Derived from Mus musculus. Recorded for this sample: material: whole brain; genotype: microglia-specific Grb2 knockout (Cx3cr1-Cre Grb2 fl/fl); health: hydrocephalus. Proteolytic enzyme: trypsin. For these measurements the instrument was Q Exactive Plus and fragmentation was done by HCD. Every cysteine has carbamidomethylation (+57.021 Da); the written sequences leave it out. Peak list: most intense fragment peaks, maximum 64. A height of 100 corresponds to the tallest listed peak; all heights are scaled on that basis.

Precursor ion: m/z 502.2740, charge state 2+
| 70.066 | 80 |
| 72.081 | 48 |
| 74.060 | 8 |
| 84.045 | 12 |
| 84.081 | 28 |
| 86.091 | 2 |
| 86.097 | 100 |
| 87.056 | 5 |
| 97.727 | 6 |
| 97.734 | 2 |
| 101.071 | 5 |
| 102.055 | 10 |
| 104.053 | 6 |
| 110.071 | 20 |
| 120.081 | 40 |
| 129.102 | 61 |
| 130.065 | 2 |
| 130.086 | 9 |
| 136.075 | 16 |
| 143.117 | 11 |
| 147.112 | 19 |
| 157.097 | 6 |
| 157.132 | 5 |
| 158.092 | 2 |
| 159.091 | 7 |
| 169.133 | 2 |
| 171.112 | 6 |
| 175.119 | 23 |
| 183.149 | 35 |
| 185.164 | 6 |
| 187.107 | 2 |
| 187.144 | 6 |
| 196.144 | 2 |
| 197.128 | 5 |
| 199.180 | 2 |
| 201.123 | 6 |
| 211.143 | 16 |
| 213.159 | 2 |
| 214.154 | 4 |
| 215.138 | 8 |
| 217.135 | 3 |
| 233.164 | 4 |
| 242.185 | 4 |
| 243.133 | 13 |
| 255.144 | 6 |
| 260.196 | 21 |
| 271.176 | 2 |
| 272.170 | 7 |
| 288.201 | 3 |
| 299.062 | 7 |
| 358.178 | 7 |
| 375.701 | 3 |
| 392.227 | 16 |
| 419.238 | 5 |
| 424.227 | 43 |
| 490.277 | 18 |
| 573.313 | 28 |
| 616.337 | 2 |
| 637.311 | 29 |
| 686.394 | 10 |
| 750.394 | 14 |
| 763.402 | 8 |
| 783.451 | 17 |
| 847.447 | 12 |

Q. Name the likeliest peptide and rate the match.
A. GVPLM[Oxidation]AFPR, 99%

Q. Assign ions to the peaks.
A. 70.066 [imm(P)]; 72.081 [imm(V)]; 86.097 [imm(L/I)]; 104.053 [imm(M)]; 120.081 [imm(F)]; 129.102 [a2]; 157.097 [b2]; 158.092 [y1-NH3]; 169.133 [internal VP-CO]; 175.119 [y1]; 183.149 [internal PL-CO]; 197.128 [internal VP]; 211.143 [internal PL]; 255.144 [y2-NH3]; 272.170 [y2]; 358.178 [internal PLM[Oxidation]]; 375.701 [y6^2]; 392.227 [y7-CH4SO^2]; 419.238 [y3]; 424.227 [y7^2]; 490.277 [y4]; 573.313 [y5-CH4SO]; 637.311 [y5]; 686.394 [y6-CH4SO]; 750.394 [y6]; 783.451 [y7-CH4SO]; 847.447 [y7]